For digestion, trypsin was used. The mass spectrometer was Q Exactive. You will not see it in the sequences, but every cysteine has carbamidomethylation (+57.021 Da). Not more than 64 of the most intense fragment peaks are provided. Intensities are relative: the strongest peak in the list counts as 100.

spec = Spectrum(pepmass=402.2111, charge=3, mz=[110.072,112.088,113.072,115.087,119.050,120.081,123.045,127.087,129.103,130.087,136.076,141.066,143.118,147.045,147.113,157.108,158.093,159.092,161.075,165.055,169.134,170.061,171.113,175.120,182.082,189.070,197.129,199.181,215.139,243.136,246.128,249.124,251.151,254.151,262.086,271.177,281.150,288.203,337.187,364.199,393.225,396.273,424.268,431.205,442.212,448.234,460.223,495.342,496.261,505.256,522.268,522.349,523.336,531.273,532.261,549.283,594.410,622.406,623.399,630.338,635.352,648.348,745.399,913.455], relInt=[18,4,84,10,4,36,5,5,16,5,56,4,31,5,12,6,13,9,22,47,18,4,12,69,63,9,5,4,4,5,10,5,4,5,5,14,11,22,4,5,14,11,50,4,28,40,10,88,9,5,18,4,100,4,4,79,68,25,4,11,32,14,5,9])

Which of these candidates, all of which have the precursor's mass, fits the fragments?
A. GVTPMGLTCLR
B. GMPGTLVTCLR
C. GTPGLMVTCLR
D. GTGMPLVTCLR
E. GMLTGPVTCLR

The answer is E, GMLTGPVTCLR. How many b and y ions match? 4 for A, 6 for B, 5 for C, 5 for D and 8 for E.

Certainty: 0.99
Peak annotations: 175.120: y1, 288.203: y2, 448.234: y3, 549.283: y4, 648.348: y5, 745.399: y6, 189.070: b2, 460.223: b5, 157.108: y1-H2O, 158.093: y1-NH3, 271.177: y2-NH3, 431.205: y3-NH3, 531.273: y4-H2O, 532.261: y4-NH3, 630.338: y5-H2O, 364.199: y6-H2O²⁺, 442.212: b5-H2O, 161.075: a2, 254.151: int(GPV), 112.088: immonium R-NH3